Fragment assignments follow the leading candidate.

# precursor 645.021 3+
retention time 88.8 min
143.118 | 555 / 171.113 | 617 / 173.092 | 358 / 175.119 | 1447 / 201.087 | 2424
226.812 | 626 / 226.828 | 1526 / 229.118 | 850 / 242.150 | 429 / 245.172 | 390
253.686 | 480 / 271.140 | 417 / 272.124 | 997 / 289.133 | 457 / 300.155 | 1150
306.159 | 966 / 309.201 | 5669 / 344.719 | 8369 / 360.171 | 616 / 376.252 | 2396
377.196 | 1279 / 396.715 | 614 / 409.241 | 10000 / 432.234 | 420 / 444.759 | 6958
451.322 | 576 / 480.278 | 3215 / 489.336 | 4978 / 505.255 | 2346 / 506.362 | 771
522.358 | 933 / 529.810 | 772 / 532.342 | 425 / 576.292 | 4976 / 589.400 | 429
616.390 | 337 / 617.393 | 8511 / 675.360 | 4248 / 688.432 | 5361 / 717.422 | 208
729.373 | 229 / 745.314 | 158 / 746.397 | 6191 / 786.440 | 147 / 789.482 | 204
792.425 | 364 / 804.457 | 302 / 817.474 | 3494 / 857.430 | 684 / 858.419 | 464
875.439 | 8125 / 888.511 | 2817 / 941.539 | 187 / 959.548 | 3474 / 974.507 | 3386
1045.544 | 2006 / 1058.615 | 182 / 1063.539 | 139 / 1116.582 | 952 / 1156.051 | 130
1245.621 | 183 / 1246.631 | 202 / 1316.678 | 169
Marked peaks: y1 +R = 175.119, y2 +M = 306.159, y3 +A = 377.196, y4 +Q = 505.255, y5 +A = 576.292, y6 +V = 675.360, y7 +A = 746.397, y8 +E = 875.439, y9 +V = 974.507, y10 +A = 1045.544, y11 +A = 1116.582, y12 +E = 1245.621, b1 +[+304.2071]-A = 376.252, b2 +L = 489.336, b3 +Q = 617.393, b4 +A = 688.432, b5 +E = 817.474, b6 +A = 888.511, b7 +A = 959.548, b8 +V = 1058.615, y2-17 = 289.133, y3-17 = 360.171, y7-17 = 729.373, y8-18 = 857.430, y8-17 = 858.419, b7-18 = 941.539, a3 = 589.400, a5 = 789.482, int AV-28 = 143.118, int AV = 171.113, int AE-28 = 173.092, int AE = 201.087, int VE = 229.118, int LQ = 242.150, int AQA = 271.140, int AEA = 272.124, int AVE = 300.155, y12 iso1 = 1246.631
Best hit: [+304.2071]-ALQAEAAVEAVAQAMR
P(correct): 99%
Chemical formula: C76[13C]7H142N22[15N]2O26S
Monoisotopic mass: 1932.0423 Da
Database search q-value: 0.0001
Order not shown by the fragments: none

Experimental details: Digestion enzyme: trypsin. The instrument in this experiment was Orbitrap Fusion Lumos.